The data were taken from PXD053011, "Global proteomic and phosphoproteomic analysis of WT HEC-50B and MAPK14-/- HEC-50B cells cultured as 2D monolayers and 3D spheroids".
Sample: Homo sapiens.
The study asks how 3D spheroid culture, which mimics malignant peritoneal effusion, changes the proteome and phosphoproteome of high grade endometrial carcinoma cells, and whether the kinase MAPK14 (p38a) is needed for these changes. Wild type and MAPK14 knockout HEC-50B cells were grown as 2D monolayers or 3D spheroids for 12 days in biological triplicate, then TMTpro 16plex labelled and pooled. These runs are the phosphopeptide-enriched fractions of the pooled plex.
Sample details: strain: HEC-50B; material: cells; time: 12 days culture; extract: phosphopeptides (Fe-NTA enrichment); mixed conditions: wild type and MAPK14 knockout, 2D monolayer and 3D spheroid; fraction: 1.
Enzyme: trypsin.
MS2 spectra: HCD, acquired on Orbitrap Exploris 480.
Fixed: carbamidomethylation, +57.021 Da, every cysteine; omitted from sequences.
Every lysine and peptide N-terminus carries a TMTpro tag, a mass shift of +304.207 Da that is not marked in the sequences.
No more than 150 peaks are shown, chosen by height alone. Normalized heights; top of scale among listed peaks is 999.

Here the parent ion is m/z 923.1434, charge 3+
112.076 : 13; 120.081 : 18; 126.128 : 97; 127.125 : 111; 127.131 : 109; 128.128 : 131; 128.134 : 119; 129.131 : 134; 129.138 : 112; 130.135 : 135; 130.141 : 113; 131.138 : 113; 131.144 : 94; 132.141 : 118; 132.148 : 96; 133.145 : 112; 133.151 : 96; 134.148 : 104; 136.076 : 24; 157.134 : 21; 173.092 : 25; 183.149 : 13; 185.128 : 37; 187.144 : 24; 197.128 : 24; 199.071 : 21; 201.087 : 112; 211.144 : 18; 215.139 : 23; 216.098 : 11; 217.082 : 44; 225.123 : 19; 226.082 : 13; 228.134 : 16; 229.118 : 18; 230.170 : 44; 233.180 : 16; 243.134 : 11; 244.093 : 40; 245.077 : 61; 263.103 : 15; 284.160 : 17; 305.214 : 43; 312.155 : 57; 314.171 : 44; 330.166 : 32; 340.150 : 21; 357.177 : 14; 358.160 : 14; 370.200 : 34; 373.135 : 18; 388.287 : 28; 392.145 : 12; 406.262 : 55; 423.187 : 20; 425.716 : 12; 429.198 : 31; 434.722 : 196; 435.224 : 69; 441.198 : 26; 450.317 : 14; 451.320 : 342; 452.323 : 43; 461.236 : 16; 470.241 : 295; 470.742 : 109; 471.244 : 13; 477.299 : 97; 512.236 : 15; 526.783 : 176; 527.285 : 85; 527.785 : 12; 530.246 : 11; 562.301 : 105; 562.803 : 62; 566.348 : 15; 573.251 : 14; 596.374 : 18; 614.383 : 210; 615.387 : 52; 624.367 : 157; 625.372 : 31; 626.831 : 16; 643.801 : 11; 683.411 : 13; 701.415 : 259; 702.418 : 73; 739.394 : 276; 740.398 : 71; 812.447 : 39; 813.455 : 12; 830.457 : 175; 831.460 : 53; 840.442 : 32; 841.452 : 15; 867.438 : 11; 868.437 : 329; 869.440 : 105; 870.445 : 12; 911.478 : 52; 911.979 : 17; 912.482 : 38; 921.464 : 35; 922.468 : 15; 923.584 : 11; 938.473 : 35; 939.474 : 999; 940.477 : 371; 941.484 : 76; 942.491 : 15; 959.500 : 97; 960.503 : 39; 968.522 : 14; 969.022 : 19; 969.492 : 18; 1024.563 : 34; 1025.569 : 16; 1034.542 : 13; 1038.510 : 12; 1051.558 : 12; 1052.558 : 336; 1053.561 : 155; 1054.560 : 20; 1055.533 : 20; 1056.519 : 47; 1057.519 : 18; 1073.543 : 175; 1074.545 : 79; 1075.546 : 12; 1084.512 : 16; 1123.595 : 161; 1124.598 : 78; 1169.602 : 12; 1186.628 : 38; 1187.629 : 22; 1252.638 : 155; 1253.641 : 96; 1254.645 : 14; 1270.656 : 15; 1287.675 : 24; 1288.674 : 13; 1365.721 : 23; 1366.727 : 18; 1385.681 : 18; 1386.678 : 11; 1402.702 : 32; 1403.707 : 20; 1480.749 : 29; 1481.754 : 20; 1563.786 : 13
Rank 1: TAFDEAIAELDTLNEESYK
Probability: 99%
Mods: only the fixed ones | Molecular formula: C110[13C]14H193N23[15N]4O43 | Calculated monoisotopic mass: 2766.4097 Da | Mass error: -0.5 ppm | Explained intensity: 84% | Bonds covered: 18 of 18 | From protein: 14-3-3 protein beta/alpha (YWHAB, P31946) | Protein's organism: Homo sapiens | Observed mass: 2766.408 Da | Stretches of unproven order: none
Annotation: y_1 (451.320), y_2 (614.383), y_3 (701.415), y_4 (830.457), y_5 (959.500), y_6 (1073.543), y_7 (1186.628), y_8 (1287.675), y_9 (1402.702), b_1 (406.262), b_2 (477.299), b_3 (624.367), b_4 (739.394), b_5 (868.437), b_6 (939.474), b_7 (1052.558), b_8 (1123.595), b_9 (1252.638), b_10 (1365.721), b_11 (1480.749), y_4-H2O (812.447), y_6-H2O (1055.533), y_6-NH3 (1056.519), y_7-NH3 (1169.602), y_8-NH3 (1270.656), y_9-NH3 (1385.681), b_6-H2O (921.464), b_7-H2O (1034.542), b_12-H2O (1563.786), a_3 (596.374), a_5 (840.442), a_6 (911.478), a_7 (1024.563), int AI-CO (157.134), int EA-CO (173.092), int AI (185.128), int TL-CO (187.144), int TL-H2O (197.128), int DT-H2O (199.071), int EA (201.087), int TL (215.139), int NE-CO (216.098), int DT (217.082), int EL-H2O (225.123), int NE-H2O (226.082), int LN (228.134), int LD (229.118), int EL (243.134), int NE (244.093), int DE (245.077), int FD (263.103), int LDT-H2O (312.155), int EAI (314.171), int LDT (330.166), int ELD-H2O (340.150), int LNE (357.177), int ELD (358.160), int NEE (373.135), int FDE (392.145), int DEAI (429.198), immonium F (120.081), immonium Y (136.076), intact tag (305.214), reporter (126.128), reporter (127.125), reporter (127.131), reporter (128.128), reporter (128.134), reporter (129.131), reporter (129.138), reporter (130.135), reporter (130.141), reporter (131.138), reporter (131.144), reporter (132.141), reporter (132.148), reporter (133.145), reporter (133.151), reporter (134.148), y_1+i (452.323), y_2+i (615.387), b_3+i (625.372), y_3+i (702.418), b_4+i (740.398), y_4-H2O+i (813.455), y_4+i (831.460), a_5+i (841.452), b_5+i (869.440), b_5+2i (870.445), a_6+i (912.482), b_6-H2O+i (922.468), b_6+i (940.477), b_6+2i (941.484), b_6+3i (942.491), y_5+i (960.503), a_7+i (1025.569), b_7+i (1053.561), b_7+2i (1054.560), y_6-NH3+i (1057.519), y_6+i (1074.545), y_6+2i (1075.546), b_8+i (1124.598), y_7+i (1187.629), b_9+i (1253.641), b_9+2i (1254.645), y_8+i (1288.674), b_10+i (1366.727), y_9-NH3+i (1386.678), y_9+i (1403.707), b_11+i (1481.754)